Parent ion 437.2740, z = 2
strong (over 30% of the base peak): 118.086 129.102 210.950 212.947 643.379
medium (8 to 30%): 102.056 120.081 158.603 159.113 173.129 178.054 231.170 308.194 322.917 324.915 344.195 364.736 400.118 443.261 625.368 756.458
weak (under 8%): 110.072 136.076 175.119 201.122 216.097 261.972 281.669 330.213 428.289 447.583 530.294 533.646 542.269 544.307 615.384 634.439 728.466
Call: TNKVSLIV - secure
Modifications: none | Molecular formula: C39H72N10O12 | Intensity explained: 42% | Cleavages seen: 6 of 7 | Species: Escherichia coli | Termini: one end was not made by the enzyme | Order not fixed by the main ion series: T1-N2
Fragment annotation:
y1: 118.086
b2: 216.097
y2: 231.170
b3: 344.195
internal KVSL: 428.289
b4: 443.261
b5: 530.294
a6: 615.384
b6-H2O: 625.368
b6: 643.379
a7: 728.466
b7: 756.458

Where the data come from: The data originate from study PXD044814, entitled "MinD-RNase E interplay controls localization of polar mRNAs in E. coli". Species sampled: Escherichia coli. Enzyme: trypsin. Data were collected on Q Exactive Plus. Peaks come from MaxQuant's processed lists, in which most multiply charged fragments are given as 1+.